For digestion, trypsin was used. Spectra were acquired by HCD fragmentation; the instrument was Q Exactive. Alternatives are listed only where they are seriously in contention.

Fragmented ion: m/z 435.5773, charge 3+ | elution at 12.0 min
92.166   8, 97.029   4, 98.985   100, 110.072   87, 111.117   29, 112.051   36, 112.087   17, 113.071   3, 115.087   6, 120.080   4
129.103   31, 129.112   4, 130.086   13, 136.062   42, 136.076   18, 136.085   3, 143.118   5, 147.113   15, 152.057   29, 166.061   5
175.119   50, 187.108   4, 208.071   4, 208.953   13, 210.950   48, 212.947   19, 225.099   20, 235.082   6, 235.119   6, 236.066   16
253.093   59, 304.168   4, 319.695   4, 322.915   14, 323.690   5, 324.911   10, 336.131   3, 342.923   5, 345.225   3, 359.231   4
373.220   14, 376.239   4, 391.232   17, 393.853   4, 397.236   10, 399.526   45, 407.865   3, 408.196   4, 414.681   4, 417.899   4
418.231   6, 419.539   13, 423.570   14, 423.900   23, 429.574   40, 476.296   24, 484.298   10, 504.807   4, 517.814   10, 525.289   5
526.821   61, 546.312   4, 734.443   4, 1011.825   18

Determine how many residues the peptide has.
Length: 11 residues.

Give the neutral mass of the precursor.
That works out to 1303.710 Da: (m/z − 1.00728) × 3.

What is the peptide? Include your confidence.
DHTTVLHAVRR
Chance of being right: 99%

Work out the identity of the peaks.
175.119: y1, 319.695: y5++, 376.239: y6++, 476.296: y8++, 526.821: y9++, 397.236: y10+++, 253.093: b2, 484.298: y4-NH3, 734.443: y6-NH3, 517.814: y9-H2O++, 235.082: b2-H2O, 336.131: b3-H2O, 225.099: a2, 429.574: precursor-H2O+++, 110.072: immonium H, 112.087: immonium R-NH3